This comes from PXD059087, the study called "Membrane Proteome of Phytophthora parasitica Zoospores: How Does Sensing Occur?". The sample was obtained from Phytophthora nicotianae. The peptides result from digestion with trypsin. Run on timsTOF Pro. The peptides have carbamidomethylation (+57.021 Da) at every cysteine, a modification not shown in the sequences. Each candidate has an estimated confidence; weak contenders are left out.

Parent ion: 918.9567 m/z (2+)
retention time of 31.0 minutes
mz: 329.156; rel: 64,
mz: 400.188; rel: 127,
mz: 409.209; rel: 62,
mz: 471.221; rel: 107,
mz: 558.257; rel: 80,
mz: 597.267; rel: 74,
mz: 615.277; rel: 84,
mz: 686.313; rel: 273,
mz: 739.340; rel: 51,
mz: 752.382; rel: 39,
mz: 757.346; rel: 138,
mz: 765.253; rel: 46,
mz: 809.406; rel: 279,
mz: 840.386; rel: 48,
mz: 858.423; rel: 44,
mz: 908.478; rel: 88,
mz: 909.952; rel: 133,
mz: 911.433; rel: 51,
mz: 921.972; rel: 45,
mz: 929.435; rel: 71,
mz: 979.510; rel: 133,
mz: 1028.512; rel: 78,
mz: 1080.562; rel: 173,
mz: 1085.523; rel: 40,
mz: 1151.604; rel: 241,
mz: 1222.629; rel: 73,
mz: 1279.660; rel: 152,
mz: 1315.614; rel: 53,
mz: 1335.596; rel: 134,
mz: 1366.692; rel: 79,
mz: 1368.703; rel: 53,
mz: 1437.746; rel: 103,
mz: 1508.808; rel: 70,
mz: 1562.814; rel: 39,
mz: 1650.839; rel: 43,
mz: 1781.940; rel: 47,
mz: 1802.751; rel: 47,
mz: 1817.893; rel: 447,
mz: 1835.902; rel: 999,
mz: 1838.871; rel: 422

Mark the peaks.
y3 +FDK 409.209, y6 +ETI 752.382, y7 +G 809.406, y8 +V 908.478, y9 +A 979.510, y10 +T 1080.562, y11 +A 1151.604, y12 +A 1222.629, y13 +G 1279.660, y14 +S 1366.692, y15 +A 1437.746, y18 +AAA 1650.839, b5 400.188, b6 +A 471.221, b7 +S 558.257, b8 +G 615.277, b9 +A 686.313, b10 +A 757.346, b12 +TA 929.435, b13 +V 1028.512, b14 +G 1085.523, b16 +ET 1315.614, b8-H2O 597.267, b10-H2O 739.340, b11-H2O 840.386, b12-H2O 911.433, parent-H2O(2+) 909.952

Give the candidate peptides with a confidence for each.
- ADAAAASGAATAVGETIFDK (99%)

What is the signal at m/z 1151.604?
That's y11 at m/z 1151.604, in other words the last 11 residues (ATAVGETIFDK), charge 1+.

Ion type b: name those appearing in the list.
b5, b6, b7, b8, b9, b10, b12, b13, b14 and b16.

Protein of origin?
14 kDa zinc-binding protein (AM587_10011100, W2M2E2), residues 37 to 56 (not unique: other genes encoding it, 1).

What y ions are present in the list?
y3, y6, y7, y8, y9, y10, y11, y12, y13, y14, y15 and y18.